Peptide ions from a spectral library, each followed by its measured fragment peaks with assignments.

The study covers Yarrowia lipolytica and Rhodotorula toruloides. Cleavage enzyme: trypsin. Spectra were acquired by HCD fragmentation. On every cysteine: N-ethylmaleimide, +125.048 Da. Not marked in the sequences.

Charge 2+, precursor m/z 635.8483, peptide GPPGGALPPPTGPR
peak 124.065 28
peak 127.086 249 (a2)
peak 129.102 33
peak 147.112 30
peak 155.081 173 (b2)
peak 175.118 42 (y1)
peak 178.316 41
peak 183.148 94 (internal LP-CO)
peak 211.143 92 (internal LP)
peak 248.160 30
peak 252.133 32 (b3)
peak 282.181 49 (internal ALP)
peak 283.140 27 (internal PGGA)
peak 309.155 48 (b4)
peak 315.203 39
peak 366.179 34 (b5)
peak 380.194 37 (internal PPGGA)
peak 396.224 29 (internal PGGAL)
peak 437.213 122 (b6)
peak 453.248 27
peak 494.710 55
peak 522.303 88 (a7)
peak 532.288 86 (b7-H2O)
peak 550.298 416 (b7)
peak 607.338 120 (y13 2+)
peak 624.350 60 (y6)
peak 626.320 67
peak 626.831 52
peak 721.248 29
peak 721.398 999 (y7)
peak 834.481 129 (y8)
peak 905.517 85 (y9)
peak 910.509 37
peak 924.419 63
peak 962.540 84 (y10)
peak 988.412 94
peak 995.429 31
peak 1019.559 163 (y11)
peak 1059.460 42
peak 1116.613 804 (y12)
Estimated confidence: 0.99